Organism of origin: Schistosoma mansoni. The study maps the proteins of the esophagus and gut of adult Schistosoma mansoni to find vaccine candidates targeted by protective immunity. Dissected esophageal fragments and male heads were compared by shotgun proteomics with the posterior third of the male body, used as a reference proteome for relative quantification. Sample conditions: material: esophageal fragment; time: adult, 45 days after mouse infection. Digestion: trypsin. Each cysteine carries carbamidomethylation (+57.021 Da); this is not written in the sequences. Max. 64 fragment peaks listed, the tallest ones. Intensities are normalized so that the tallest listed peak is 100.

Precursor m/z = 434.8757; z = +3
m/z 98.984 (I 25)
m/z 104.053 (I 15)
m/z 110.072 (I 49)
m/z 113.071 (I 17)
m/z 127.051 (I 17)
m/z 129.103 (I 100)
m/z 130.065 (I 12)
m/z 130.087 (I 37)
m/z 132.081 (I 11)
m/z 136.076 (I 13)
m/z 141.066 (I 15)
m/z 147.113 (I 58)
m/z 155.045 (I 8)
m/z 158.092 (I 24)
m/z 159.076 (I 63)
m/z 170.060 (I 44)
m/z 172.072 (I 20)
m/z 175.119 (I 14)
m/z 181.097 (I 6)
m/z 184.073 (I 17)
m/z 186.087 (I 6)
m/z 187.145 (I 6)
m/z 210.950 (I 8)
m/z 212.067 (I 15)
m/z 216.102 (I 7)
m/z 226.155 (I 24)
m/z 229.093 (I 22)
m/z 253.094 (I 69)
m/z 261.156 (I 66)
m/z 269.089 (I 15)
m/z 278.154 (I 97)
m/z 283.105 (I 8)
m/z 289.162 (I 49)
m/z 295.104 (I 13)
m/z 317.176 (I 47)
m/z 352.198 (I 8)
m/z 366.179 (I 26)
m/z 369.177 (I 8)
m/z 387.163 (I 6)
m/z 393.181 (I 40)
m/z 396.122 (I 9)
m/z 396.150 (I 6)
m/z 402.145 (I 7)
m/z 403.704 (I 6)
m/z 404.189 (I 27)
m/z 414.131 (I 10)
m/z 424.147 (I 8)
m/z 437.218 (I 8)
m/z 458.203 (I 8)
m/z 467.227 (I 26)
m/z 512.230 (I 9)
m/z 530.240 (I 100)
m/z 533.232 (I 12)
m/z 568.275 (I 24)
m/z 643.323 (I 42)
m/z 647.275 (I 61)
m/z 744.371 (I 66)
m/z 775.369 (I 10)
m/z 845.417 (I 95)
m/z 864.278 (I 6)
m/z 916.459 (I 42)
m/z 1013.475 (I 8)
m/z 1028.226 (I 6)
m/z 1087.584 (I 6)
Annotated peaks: 530.240 y4 | 129.103 y1-H2O | 278.154 y2 | 845.417 y7 | 253.094 int HD | 744.371 y6 | 159.076 b2 | 147.113 y1 | 110.072 imm H | 916.459 y8 | 643.323 y5 | 393.181 y3 | 130.087 y1-NH3 | 467.227 int TLHD | 366.179 int LHD | 158.092 int NA-CO | 229.093 int NN | 172.072 int GN | 104.053 imm M | 141.066 b2-H2O | 512.230 y4-H2O | 458.203 b5 | 352.198 int TLH | 1013.475 y9-NH3 | 387.163 b4 | 186.087 int NA
Putative peptide: TGNNATTLHDMK
Match confidence: almost certain
Mods: none
Chemical formula: C52H87N17O20S
Monoisotopic mass: 1301.6034 Da
Precursor mass error: +1.4 ppm
Bonds covered: 9 of 11
Neutral mass: 1301.605 Da
Stretches of unproven order: T1-G2